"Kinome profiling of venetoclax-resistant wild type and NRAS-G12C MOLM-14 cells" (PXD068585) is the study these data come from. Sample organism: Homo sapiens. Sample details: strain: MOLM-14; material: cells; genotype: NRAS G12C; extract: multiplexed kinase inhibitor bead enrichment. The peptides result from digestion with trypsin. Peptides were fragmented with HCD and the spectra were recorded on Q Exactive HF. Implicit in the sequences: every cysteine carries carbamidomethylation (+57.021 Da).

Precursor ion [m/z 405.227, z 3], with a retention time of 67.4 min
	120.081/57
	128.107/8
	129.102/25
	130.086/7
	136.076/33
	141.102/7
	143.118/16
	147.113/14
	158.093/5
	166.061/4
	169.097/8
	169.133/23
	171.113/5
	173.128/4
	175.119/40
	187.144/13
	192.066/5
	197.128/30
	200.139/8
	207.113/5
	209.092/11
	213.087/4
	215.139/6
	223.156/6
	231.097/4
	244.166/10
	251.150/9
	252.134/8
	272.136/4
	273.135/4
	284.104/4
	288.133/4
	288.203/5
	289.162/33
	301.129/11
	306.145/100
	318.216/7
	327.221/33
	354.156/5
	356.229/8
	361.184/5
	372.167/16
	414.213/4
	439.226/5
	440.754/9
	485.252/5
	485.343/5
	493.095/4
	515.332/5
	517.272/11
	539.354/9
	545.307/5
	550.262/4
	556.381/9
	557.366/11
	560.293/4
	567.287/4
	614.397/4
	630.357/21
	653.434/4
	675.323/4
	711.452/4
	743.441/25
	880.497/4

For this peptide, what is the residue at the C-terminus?
Arginine, i.e. R.

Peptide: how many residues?
The peptide is 10 residues long.

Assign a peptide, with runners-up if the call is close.
VAYHLIIDNR
Chance of being right: 0.99
Other candidates: nothing close

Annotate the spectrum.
[(136.076, "Imm-Y"), (143.118, "a2"), (158.093, "y1-NH3"), (171.113, "b2"), (175.119, "y1"), (272.136, "y2-NH3"), (289.162, "y2"), (372.167, "AYH internal"), (414.213, "YHL internal"), (440.754, "y7²⁺"), (485.252, "AYHL internal"), (517.272, "y4"), (630.357, "y5"), (743.441, "y6"), (880.497, "y7")]